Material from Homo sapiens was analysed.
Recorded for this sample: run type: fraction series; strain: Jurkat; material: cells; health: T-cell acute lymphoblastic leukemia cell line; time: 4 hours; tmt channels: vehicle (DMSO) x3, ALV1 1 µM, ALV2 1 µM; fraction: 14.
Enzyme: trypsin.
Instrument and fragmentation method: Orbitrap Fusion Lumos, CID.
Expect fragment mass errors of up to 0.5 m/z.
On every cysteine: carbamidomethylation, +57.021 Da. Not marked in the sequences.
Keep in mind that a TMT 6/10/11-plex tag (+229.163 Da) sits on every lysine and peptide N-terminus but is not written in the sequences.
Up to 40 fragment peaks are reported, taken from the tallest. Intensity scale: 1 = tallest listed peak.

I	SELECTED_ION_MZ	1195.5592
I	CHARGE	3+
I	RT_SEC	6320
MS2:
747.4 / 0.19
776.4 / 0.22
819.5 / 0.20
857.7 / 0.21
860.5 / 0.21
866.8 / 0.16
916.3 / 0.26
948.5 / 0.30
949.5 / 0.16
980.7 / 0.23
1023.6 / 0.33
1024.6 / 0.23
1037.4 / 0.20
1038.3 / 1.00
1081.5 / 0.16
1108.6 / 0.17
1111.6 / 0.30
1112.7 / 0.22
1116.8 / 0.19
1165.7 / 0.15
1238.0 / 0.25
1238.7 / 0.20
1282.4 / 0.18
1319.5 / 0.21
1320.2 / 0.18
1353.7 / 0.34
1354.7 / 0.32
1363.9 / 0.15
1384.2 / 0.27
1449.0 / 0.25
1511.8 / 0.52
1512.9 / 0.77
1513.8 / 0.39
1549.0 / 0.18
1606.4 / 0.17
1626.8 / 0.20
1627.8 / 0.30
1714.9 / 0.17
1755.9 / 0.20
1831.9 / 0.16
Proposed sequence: YCGHLYGLGSGSSYVQN[Deamidated]GTGNAYEEEANK
Conf.: about even
Precursor neutral mass: 3583.656 Da
Fragment ions:
- b4, 747.4
- y5, 819.5
- b14-H2O^2, 857.7
- b5, 860.5
- b14^2, 866.8
- b15^2, 916.3
- y6, 948.5
- y6 M+1, 949.5
- b6, 1023.6
- b6 M+1, 1024.6
- b17^2, 1037.4
- y7, 1111.6
- y7 M+1, 1112.7
- b19^2, 1116.8
- b22^2, 1238.0
- b23^2, 1319.5
- y10, 1353.7
- y10 M+1, 1354.7
- y12, 1511.8
- b26^2, 1512.9
- y13, 1626.8